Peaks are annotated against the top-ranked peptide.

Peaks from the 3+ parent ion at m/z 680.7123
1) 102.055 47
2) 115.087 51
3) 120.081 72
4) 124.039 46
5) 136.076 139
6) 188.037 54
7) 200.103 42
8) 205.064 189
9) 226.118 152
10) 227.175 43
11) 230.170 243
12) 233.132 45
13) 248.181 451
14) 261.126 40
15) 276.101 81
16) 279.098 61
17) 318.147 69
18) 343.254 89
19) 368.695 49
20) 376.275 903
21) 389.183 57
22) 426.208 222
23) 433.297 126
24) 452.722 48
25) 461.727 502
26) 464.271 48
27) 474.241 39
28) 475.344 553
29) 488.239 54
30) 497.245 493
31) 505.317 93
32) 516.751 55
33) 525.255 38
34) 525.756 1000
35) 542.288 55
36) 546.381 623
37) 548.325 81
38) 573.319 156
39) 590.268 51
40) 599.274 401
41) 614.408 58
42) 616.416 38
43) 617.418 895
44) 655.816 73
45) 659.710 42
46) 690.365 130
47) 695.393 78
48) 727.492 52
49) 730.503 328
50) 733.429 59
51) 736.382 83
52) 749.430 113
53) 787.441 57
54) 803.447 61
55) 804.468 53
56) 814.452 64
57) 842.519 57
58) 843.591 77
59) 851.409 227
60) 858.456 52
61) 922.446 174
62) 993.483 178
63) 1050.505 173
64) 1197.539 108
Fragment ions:
| m/z | ion |
|---|---|
| 136.076 | immonium Y |
| 200.103 | internal AAG |
| 205.064 | internal GM[Oxidation] |
| 227.175 | internal LL |
| 230.170 | intact tag |
| 233.132 | internal M[Oxidation]L-28 |
| 261.126 | internal M[Oxidation]L |
| 276.101 | internal AGM[Oxidation] |
| 279.098 | internal YD |
| 318.147 | internal GM[Oxidation]L |
| 376.275 | y1 |
| 389.183 | internal AGM[Oxidation]L |
| 475.344 | y2 |
| 546.381 | y3 |
| 573.319 | b4 |
| 617.418 | y4 |
| 730.503 | y5 |
| 736.382 | b5 |
| 843.591 | y6 |
| 851.409 | b6 |
| 922.446 | b7 |
| 993.483 | b8 |
| 1050.505 | b9 |
| 1197.539 | b10 |
Peptide call: [TMT6plex]-SANAYDAAGM[Oxidation]LLAAVK[TMT6plex], probability 0.99
Modified residues: a TMT 6/10/11-plex tag on the N-terminus, oxidation on M10 and a TMT 6/10/11-plex tag on K16 | Molecular formula: C84[13C]8H152N20[15N]2O27S | Theoretical neutral mass: 2039.1127 Da | Precursor mass error: +1.2 ppm | Bonds covered: 12 of 15 | Neutral mass: 2039.115 Da | Order not shown by the fragments: S1-A4

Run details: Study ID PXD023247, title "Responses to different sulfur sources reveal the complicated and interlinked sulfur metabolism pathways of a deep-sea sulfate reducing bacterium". The sample was obtained from Oceanidesulfovibrio marinus. Conditions of this sample: run type: fraction series; strain: CS1; material: cells. The digestion used trypsin. Instrument: Q Exactive Plus; fragmentation: HCD.